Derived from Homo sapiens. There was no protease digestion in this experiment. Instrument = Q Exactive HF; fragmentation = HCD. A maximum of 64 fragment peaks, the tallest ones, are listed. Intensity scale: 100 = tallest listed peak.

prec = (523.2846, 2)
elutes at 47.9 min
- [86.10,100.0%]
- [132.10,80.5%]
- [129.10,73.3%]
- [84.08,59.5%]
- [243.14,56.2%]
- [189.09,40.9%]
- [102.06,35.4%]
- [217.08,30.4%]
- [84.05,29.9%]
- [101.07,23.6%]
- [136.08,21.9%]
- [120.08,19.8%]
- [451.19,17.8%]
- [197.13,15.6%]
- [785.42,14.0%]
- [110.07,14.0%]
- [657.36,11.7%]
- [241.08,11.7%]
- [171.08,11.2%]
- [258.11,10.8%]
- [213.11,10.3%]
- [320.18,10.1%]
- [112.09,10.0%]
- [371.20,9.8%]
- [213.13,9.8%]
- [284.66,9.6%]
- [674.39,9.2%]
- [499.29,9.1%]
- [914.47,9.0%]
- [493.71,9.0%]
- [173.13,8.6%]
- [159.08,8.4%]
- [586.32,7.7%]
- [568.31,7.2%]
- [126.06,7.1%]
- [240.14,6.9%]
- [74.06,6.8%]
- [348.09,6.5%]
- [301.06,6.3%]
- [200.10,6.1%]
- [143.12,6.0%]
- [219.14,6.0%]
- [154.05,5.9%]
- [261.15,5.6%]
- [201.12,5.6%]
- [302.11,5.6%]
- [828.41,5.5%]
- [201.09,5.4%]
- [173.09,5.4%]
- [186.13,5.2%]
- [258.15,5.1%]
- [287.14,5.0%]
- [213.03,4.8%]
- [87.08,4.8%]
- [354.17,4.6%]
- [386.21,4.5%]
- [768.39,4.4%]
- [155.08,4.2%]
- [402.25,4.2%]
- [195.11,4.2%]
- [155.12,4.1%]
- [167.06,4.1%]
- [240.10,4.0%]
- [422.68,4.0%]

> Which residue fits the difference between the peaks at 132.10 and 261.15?
Difference 129.05, in line with glutamate (E) (residue mass 129.04).

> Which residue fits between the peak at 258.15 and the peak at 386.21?
With a residue mass of 128.06, glutamine (Q) matches the gap of 128.06.

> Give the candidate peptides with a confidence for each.
KEQLSAQEL
P(correct): 99%

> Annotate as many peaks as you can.
132.10 → y1 +L
261.15 → y2 +E
258.15 → b2 +KE
386.21 → b3 +Q
499.29 → b4 +L
586.32 → b5 +S
657.36 → b6 +A
785.42 → b7 +Q
914.47 → b8 +E
243.14 → y2-18
371.20 → y3-18
240.14 → b2-18
568.31 → b5-18
284.66 → b5-18^2
320.18 → b6-18^2
768.39 → b7-17
287.14 → int. SAQ
84.05 → immonium E-18
84.08 → immonium K-17
86.10 → immonium L/I
101.07 → immonium Q
102.06 → immonium E

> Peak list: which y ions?
y1 and y2.